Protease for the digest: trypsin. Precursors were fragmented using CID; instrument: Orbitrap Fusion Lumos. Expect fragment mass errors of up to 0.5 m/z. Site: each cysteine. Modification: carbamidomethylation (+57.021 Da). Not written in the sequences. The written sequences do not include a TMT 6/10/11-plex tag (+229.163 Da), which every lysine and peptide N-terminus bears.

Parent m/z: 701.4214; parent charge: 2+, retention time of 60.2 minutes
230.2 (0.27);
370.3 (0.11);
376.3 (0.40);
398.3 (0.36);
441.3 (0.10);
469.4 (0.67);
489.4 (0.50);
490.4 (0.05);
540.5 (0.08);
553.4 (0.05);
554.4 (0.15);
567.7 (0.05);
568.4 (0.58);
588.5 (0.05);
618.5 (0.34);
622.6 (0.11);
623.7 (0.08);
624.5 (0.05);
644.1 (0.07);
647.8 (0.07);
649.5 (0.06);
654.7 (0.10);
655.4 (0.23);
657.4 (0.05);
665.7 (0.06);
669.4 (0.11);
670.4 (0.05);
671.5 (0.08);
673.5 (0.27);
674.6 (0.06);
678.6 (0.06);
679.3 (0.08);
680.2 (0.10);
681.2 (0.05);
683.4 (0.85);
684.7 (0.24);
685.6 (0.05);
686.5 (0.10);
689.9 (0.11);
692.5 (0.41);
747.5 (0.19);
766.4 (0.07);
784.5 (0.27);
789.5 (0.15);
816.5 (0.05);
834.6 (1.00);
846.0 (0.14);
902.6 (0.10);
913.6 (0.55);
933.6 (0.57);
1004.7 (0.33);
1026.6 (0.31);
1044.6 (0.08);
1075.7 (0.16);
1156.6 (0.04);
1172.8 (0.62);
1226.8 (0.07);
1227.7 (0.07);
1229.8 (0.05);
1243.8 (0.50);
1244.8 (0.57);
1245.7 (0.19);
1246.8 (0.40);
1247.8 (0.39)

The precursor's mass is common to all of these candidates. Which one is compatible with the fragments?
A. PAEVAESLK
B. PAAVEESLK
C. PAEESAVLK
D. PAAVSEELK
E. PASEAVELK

PAAVSEELK, choice D. Ion matches (b and y): 7 for A, 11 for B, 8 for C, 15 for D and 10 for E.

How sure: very strong
What each peak is:
370.3 → a2
376.3 → y1
398.3 → b2
441.3 → a3
469.4 → b3
489.4 → y2
490.4 → y2 13C
540.5 → a4
568.4 → b4
618.5 → y3
655.4 → b5
692.5 → prec-H2O 2+
747.5 → y4
766.4 → b6-H2O
784.5 → b6
816.5 → y5-H2O
834.6 → y5
913.6 → b7
933.6 → y6
1004.7 → y7
1026.6 → b8
1075.7 → y8